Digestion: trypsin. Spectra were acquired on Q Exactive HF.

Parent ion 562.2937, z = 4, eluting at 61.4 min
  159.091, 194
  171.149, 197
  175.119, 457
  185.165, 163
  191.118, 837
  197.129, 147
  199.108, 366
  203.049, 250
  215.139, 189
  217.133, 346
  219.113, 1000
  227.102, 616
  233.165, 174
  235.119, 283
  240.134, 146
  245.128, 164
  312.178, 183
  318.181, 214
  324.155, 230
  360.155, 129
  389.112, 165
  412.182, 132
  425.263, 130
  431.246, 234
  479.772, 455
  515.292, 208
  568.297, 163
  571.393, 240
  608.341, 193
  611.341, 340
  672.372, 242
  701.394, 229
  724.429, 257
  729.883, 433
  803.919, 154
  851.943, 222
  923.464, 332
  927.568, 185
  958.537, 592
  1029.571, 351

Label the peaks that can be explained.
mz,ion
175.119,y1 +R
312.178,y2 +H
425.263,y3 +L
611.341,y4 +W
724.429,y5 +L
431.246,y6^2 +H
958.537,y7 +P
479.772,y7^2
1029.571,y8 +A
515.292,y8^2
608.341,y10^2 +SV
672.372,y12^2 +GA
729.883,y13^2 +D
851.943,y15^2 +PF
568.297,y15^3
219.113,b2 +AF
318.181,b3 +V
191.118,a2
197.129,internal VP
199.108,internal PE-28
217.133,internal PF-28
227.102,internal PE
235.119,internal PH
245.128,internal PF
324.155,internal PEP
360.155,internal PFD
159.091,immonium W

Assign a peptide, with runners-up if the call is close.
AFVPEPFDGASVAPHLWLHR
Confidence in the match: 0.99

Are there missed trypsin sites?
No missed sites.

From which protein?
Retroviral-like aspartic protease 1 (ASPRV1, A0A452EHD3), residues 88 to 107.

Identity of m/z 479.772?
m/z 479.772 is identified as y7^2, representing the last 7 residues (PHLWLHR), charge 2+.

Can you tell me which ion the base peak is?
What appears at m/z 219.113 is b2, namely the first 2 residues (AF), charge 1+.